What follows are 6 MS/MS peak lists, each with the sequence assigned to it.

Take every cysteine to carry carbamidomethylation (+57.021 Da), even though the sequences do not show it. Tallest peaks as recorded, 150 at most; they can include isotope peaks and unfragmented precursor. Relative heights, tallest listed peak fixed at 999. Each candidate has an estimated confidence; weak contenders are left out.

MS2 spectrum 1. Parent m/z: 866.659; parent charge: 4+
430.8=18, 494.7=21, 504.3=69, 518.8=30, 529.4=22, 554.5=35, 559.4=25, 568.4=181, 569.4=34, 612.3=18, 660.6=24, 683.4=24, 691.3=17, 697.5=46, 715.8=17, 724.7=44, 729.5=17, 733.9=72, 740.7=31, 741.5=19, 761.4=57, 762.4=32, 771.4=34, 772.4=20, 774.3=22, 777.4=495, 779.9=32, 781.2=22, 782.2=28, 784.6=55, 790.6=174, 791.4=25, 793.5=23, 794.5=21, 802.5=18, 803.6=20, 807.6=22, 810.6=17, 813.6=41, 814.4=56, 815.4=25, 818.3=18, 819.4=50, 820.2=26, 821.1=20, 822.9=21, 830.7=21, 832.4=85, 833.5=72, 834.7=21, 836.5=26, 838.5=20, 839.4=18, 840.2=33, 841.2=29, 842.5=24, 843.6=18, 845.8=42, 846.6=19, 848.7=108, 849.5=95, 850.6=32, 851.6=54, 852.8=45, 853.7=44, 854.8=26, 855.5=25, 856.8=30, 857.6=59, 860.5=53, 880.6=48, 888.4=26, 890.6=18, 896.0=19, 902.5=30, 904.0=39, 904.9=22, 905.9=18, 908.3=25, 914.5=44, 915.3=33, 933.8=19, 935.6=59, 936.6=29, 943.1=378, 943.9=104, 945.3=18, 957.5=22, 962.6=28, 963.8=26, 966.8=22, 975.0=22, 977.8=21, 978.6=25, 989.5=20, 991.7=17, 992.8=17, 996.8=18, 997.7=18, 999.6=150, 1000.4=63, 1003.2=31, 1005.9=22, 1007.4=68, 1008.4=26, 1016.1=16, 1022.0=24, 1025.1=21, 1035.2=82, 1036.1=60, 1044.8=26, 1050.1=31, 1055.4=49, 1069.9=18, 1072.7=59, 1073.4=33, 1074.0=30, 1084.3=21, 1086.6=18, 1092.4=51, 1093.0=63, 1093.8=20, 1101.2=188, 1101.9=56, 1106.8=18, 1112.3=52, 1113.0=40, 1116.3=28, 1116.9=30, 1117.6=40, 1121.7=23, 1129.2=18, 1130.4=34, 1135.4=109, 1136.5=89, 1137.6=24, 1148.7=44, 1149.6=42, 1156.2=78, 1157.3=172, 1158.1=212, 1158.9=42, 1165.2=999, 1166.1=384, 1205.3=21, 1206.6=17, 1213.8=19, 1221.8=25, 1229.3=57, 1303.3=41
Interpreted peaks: 957.5 y8, 848.7 y15(2+), 943.1 y17(2+), 999.6 y18(2+), 1165.2 y21(2+), 777.4 y21(3+), 761.4 b6, 860.5 b7, 1007.4 b8, 1135.4 b9, 568.4 b9(2+), 790.6 b13(2+), 832.4 a7, 762.4 b6 13C, 1008.4 b8 13C, 1136.5 b9 13C
First choice: FRCPEAVFQPSFLGMESSGIHETTYNSIMK
Estimated probability: 99%
Residues the ladder does not order: F1-A6, P10-F12, G14-M15, E16-E22, T23-K30

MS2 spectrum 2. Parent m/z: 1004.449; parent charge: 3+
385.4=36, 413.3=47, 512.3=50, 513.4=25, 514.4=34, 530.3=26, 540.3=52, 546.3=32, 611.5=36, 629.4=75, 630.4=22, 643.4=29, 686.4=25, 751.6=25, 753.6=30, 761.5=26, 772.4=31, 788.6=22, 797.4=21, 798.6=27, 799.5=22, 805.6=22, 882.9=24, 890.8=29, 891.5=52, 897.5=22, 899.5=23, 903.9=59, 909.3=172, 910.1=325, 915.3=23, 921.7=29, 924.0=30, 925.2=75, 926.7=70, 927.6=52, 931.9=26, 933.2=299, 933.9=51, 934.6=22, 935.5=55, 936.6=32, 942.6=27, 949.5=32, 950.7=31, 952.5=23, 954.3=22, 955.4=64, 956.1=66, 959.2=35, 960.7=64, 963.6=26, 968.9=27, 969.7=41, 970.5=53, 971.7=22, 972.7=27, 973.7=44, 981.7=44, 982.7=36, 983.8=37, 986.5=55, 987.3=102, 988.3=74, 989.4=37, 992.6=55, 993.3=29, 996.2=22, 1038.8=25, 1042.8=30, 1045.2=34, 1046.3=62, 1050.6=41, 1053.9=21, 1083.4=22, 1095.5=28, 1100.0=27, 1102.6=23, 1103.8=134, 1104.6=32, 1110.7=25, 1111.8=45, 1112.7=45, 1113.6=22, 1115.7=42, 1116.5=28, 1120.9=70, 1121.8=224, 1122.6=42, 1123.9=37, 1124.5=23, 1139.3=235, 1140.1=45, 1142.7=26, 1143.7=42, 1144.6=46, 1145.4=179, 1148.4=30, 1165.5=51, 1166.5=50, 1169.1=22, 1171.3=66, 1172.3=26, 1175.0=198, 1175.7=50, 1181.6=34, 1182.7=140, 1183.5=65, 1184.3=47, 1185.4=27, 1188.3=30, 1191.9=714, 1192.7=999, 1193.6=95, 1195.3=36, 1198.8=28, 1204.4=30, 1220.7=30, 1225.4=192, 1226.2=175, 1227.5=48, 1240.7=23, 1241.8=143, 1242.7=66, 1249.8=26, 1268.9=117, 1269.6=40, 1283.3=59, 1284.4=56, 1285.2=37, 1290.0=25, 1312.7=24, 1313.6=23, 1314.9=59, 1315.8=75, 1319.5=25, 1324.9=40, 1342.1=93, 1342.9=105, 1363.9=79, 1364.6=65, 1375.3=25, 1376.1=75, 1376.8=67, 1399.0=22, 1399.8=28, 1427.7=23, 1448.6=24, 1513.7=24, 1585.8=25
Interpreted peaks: 514.4 y4, 643.4 y5, 772.4 y6, 935.5 y7, 1050.6 y8, 1165.5 y9, 1513.7 y12, 1191.9 y21(2+), 1241.8 y22(2+), 933.2 y25(3+), 530.3 b5, 629.4 b6, 1427.7 b14, 1585.8 b16, 630.4 b6 13C, 936.6 y7 13C
First choice: VDAPFVPSCKGPGDASNFDDYEEEPLR
Estimated probability: 99%
Residues the ladder does not order: V1-D2, A3-F5, P7-D14, N17-F18, E24-R27

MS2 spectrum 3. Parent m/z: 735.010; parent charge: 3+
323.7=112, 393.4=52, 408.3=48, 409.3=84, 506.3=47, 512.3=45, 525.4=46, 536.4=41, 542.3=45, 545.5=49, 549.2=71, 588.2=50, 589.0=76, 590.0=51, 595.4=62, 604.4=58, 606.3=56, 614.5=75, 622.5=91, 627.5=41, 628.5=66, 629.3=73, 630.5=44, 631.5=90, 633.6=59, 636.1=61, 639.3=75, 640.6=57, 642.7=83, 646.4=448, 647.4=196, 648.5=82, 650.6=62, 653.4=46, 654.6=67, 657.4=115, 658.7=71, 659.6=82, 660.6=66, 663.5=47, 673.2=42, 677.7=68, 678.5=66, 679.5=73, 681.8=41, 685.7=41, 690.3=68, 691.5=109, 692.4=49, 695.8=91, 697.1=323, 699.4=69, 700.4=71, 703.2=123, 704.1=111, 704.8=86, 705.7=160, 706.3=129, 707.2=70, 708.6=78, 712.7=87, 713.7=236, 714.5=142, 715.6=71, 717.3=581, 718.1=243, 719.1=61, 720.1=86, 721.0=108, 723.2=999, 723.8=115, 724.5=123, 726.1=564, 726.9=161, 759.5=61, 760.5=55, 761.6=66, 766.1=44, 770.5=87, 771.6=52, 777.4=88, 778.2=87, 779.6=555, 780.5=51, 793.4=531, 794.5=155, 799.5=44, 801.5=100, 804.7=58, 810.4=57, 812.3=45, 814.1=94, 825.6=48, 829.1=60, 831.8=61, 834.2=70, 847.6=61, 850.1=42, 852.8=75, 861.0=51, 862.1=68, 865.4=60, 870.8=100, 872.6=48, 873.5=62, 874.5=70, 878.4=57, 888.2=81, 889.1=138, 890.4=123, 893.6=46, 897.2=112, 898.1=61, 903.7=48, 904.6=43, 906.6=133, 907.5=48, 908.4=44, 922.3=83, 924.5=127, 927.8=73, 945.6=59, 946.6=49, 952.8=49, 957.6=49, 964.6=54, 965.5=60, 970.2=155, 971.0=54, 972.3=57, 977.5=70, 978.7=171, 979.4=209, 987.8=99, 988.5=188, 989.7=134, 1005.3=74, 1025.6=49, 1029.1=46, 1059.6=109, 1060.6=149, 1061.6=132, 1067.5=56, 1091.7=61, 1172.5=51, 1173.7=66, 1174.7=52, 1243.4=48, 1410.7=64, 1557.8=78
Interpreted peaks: 646.4 y6, 323.7 y6(2+), 793.4 y7, 924.5 y8, 1025.6 y9, 657.4 y13(2+), 713.7 y14(2+), 814.1 y16(2+), 870.8 y17(2+), 906.6 y18(2+), 987.8 y19(2+), 777.4 b7, 890.4 b8, 977.5 b9, 1091.7 b11, 1410.7 b14, 706.3 b14(2+), 1557.8 b15, 779.6 b15(2+), 922.3 b18(2+), 631.5 b13-18(2+), 697.1 b14-18(2+), 770.5 b15-18(2+), 647.4 y6 13C, 794.5 y7 13C
First choice: DLYANTVLSGGSTMFPGMADR
Estimated probability: 99%
Residues the ladder does not order: D1-L2, T6-V7, P16-M18, A19-R21

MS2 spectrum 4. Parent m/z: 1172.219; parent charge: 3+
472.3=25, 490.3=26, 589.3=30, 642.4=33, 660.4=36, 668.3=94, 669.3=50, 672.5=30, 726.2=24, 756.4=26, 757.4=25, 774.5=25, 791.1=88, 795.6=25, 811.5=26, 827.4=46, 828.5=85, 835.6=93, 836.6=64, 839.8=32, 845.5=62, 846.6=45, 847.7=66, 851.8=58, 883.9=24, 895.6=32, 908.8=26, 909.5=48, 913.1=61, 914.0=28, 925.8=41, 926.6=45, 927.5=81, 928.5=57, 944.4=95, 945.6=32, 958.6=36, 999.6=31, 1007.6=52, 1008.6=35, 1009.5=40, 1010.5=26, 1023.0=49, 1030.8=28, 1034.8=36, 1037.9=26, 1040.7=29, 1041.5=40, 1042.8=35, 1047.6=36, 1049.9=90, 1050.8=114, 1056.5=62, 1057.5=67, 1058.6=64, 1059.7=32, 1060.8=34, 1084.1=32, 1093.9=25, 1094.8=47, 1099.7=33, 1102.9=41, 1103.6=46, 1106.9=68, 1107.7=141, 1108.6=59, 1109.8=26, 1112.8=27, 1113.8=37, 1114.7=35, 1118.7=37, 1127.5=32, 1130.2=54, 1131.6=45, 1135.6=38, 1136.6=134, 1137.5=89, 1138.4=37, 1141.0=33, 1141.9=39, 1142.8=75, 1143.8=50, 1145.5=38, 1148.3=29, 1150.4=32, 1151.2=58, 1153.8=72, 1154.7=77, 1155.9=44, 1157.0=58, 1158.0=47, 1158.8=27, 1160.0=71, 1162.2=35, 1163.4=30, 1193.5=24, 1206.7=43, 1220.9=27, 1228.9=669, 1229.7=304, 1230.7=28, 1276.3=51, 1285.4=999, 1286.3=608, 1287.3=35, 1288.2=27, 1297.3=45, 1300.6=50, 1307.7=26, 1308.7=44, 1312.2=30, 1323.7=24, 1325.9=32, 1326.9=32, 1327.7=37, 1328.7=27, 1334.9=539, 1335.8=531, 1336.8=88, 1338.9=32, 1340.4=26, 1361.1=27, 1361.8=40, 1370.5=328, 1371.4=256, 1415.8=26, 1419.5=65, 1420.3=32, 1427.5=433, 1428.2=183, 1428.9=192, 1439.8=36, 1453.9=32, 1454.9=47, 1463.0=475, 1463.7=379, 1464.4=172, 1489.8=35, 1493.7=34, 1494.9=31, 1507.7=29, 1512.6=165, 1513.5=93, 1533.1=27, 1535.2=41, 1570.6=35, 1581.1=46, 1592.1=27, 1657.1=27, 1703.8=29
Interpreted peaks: 672.5 y6, 835.6 y7, 1007.6 y9, 1135.6 y10, 1206.7 y11, 1307.7 y12, 1493.7 y14, 791.1 y15(2+), 1050.8 y19(2+), 1428.2 y27(2+), 1463.7 y28(2+), 490.3 b5, 589.3 b6, 660.4 b7, 774.5 b8, 845.5 b9, 944.4 b10, 1057.5 b11, 1415.8 b15, 828.5 b9-17, 927.5 b10-17, 836.6 y7 13C, 928.5 b10-17 13C, 945.6 b10 13C, 1008.6 y9 13C, 1494.9 y14 13C
First choice: AESSDVANAVLDGADCVM[Oxidation]LSGETAKGDYPLESVK
Estimated probability: 90%
Residues the ladder does not order: A1-D5, D12-D15, C16-L19, G21-E22, G26-D27, P29-K34

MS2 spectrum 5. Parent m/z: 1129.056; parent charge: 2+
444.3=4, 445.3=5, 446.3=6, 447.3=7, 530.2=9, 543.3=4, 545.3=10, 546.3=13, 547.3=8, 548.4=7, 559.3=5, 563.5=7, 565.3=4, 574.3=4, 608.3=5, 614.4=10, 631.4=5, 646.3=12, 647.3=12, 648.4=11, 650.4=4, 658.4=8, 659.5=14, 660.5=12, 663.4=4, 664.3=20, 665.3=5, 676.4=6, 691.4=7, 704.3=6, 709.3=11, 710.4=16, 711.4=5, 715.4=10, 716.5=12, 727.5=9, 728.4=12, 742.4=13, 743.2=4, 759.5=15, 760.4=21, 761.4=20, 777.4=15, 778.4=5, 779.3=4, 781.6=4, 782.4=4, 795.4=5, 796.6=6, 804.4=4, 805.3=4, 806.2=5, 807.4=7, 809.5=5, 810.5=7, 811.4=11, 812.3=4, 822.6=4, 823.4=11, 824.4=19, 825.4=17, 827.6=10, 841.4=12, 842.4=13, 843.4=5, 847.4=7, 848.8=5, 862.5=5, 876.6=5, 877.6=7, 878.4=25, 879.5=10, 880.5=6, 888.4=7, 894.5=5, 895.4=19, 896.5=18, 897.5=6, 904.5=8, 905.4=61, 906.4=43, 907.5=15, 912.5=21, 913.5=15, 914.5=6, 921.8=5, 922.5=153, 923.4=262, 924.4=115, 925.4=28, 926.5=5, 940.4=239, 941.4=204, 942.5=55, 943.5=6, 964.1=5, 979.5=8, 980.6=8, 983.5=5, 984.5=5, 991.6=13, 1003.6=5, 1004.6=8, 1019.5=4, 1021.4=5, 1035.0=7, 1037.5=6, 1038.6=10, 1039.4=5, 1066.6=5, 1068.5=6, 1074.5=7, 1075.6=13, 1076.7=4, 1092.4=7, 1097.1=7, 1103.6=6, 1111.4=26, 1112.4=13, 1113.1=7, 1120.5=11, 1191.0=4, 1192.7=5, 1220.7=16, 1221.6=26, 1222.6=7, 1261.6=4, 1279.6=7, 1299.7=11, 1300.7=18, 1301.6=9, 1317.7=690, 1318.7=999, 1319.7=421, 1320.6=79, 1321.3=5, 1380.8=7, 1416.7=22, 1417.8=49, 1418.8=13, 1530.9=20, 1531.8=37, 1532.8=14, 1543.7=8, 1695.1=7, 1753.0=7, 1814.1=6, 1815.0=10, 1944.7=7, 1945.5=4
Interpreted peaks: 878.4 y8, 1317.7 y13, 1416.7 y14, 940.4 b8, 922.5 b8-18, 923.4 b8-17, 912.5 a8, 879.5 y8 13C, 924.4 b8-17 13C
First choice: LYTEGYNVPPGSTYTAVEAPK
Estimated probability: 90%
Residues the ladder does not order: L1-N7, P9-T13, Y14-K21

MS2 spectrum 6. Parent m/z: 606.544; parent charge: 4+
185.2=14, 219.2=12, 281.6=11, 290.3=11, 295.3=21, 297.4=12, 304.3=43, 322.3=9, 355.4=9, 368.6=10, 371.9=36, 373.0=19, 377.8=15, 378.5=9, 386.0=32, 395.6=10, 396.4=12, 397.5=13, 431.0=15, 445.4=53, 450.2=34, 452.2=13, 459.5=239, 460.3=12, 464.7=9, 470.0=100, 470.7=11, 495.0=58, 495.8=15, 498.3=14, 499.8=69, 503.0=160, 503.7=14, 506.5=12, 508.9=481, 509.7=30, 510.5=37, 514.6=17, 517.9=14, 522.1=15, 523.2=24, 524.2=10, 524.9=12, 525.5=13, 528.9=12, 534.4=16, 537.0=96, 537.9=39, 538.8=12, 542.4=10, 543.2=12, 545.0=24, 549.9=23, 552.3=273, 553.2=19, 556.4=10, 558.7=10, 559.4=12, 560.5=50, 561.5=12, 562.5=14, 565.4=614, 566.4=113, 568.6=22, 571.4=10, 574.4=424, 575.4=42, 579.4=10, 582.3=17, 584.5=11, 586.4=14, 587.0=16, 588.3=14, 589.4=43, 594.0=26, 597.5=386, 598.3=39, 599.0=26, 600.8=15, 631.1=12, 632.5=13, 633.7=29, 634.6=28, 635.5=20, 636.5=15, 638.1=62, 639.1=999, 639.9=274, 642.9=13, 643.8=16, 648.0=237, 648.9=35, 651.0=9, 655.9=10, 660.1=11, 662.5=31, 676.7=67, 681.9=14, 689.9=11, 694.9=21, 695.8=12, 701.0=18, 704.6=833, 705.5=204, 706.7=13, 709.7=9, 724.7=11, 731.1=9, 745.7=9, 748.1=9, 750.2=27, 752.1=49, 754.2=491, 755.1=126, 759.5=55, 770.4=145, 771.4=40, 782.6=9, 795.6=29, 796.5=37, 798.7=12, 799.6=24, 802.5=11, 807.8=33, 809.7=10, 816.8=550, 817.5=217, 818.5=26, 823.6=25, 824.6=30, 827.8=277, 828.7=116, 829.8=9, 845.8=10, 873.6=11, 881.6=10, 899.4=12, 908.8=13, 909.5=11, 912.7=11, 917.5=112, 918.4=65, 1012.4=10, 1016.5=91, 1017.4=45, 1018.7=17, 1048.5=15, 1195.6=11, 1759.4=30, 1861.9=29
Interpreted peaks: 537.0 y10(2+), 565.4 y11(2+), 704.6 y13(2+), 470.0 y13(3+), 754.2 y14(2+), 503.0 y14(3+), 827.8 y15(2+), 552.3 y15(3+), 510.5 b5, 304.3 b6(2+), 770.4 b7, 386.0 b7(2+), 917.5 b8, 459.5 b8(2+), 1016.5 b9, 508.9 b9(2+), 574.4 b10(2+), 648.0 b11(2+), 676.7 b12(2+), 589.4 b6-18, 771.4 b7 13C, 918.4 b8 13C, 1017.4 b9 13C
First choice: LHGDSPYFVMFGPDICGPGTKK
Estimated probability: 99%
Residues the ladder does not order: L1-S5, P13-K22

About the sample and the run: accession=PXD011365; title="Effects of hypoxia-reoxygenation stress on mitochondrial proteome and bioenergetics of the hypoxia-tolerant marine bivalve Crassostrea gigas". Species of origin: Magallana gigas. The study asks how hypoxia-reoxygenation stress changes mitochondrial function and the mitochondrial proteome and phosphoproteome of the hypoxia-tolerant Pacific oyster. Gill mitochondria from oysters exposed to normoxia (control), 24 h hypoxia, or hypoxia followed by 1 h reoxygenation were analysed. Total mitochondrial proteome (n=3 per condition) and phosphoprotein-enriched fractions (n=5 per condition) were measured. Experimental condition: material: gill mitochondria; extract: phosphoprotein-enriched mitochondrial proteins. The protease here was trypsin. MS2 resolution: low (0.5 m/z tolerance).